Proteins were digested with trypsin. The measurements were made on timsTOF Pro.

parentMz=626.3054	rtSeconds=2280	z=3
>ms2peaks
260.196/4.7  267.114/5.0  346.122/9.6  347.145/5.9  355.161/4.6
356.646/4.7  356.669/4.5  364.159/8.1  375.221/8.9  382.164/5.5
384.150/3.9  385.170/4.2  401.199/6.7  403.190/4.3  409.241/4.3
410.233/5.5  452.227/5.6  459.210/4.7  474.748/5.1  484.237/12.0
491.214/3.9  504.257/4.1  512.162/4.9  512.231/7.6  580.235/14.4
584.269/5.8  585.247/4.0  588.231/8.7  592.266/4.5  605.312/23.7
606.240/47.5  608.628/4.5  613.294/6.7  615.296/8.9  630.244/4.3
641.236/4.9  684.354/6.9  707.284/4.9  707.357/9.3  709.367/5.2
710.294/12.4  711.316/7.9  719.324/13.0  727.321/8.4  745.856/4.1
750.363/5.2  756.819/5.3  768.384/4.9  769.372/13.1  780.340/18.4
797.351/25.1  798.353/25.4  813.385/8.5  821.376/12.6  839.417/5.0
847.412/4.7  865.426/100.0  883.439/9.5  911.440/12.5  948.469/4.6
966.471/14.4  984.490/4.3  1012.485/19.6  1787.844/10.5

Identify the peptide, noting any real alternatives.
AQM(ox)VHQSLTPYTEDLK
Certainty: 0.99

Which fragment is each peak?
260.196 = y2+, 375.221 = y3+, 504.257 = y4+, 605.312 = y5+, 768.384 = y6+, 865.426 = y7+, 966.471 = y8+, 839.417 = y14++, 711.316 = b6+, 798.353 = b7+, 911.440 = b8+, 1012.485 = b9+, 750.363 = y6-H2O+, 847.412 = y7-H2O+, 948.469 = y8-H2O+, 707.357 = y12-H2O++, 1787.844 = y15-H2O+, 780.340 = b7-H2O+, 883.439 = a8+, 984.490 = a9+, 346.122 = internal TED, 452.227 = internal VHQS, 459.210 = internal TEDL, 491.214 = internal PYTE, 606.240 = internal PYTED, 719.324 = internal PYTEDL

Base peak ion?
mz=865.426; ion=y7+; description=the last 7 residues (PYTEDLK), charge 1+

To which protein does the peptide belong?
Apolipoprotein A-I-like (LOC113059710, A0A6P6LHG7, Carassius auratus), residues 215 to 230.